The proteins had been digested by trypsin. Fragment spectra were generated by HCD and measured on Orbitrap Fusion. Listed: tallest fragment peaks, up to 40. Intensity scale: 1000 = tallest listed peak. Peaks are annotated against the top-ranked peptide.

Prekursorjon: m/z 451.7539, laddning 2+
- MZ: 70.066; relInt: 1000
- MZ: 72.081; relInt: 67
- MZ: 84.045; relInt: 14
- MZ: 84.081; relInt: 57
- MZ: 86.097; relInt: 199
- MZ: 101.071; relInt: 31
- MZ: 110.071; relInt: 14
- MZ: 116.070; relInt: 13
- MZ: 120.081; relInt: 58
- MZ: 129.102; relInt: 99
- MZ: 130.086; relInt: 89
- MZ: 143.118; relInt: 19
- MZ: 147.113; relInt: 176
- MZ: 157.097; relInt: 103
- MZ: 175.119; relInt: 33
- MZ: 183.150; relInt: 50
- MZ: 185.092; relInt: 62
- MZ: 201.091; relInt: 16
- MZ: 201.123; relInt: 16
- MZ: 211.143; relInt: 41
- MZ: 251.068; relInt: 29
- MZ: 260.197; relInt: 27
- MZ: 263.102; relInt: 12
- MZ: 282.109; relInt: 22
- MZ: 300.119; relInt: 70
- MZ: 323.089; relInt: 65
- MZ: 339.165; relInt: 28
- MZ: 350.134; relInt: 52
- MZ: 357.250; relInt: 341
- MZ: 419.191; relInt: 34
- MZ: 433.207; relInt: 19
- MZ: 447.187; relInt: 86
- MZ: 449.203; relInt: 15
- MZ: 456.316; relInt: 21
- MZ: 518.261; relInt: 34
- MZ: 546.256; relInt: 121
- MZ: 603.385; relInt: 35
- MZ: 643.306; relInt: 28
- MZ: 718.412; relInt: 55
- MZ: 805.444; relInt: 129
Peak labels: 147.113: y1+ +K; 260.197: y2+ +I; 357.250: y3+ +P; 456.316: y4+ +V; 603.385: y5+ +F; 718.412: y6+ +D; 805.444: y7+ +S; 185.092: b2+ +PS; 300.119: b3+ +D; 447.187: b4+ +F; 546.256: b5+ +V; 643.306: b6+ +P; 129.102: y1-H2O+; 130.086: y1-NH3+; 282.109: b3-H2O+; 157.097: a2+; 419.191: a4+; 518.261: a5+; 183.150: PI-CO internal; 211.143: PI internal; 263.102: DF internal; 350.134: SDF internal; 449.203: SDFV internal; 70.066: Imm-P; 72.081: Imm-V; 84.081: Imm-K-NH3; 86.097: Imm-L/I; 120.081: Imm-F
Suggested sequence: PSDFVPIK [firm]
Monoisotopic mass: 901.4909 Da; Mass error: +2.6 ppm; Explained intensity: 91%; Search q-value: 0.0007; Termini: one end was not made by the enzyme; Order not fixed by the main ion series: none